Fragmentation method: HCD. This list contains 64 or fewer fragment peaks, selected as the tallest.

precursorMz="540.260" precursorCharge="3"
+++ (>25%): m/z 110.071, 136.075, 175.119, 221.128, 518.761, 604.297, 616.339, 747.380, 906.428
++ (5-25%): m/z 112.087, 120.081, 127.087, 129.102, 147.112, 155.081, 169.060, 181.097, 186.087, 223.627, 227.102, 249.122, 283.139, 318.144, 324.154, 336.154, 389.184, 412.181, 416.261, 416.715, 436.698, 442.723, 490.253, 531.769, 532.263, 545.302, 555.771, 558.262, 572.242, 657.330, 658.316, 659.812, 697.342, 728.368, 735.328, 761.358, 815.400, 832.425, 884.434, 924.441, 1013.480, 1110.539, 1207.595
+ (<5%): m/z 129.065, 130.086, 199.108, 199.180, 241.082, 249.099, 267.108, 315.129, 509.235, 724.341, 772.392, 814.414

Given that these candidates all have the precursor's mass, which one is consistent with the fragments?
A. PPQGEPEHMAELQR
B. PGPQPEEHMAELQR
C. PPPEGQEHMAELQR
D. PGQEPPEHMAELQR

PGQEPPEHMAELQR, labeled D. In terms of matched b and y ions, the counts are 14 for A, 12 for B, 11 for C and 19 for D.

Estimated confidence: 99%
Assigned peaks:
y10++: 604.30
y1: 175.12
imm. H: 110.07
y6: 747.38
y5: 616.34
b3: 283.14
int. GQ: 186.09
y9++: 555.77
b2: 155.08
y7++: 442.72
y9: 1110.54
y7: 884.43
b4: 412.18
b8++: 436.70
int. EPP: 324.15
a2: 127.09
imm. R-NH3: 112.09
b7: 735.33
y11-H2O++: 659.81
y10: 1207.60
int. EP: 227.10
y4: 545.30
y13++: 761.36
y3: 416.26
y8: 1013.48
int. GQE: 315.13
int. EH: 267.11
int. EP-CO: 199.11
b5: 509.24
int. EH-H2O: 249.10
y12-NH3++: 724.34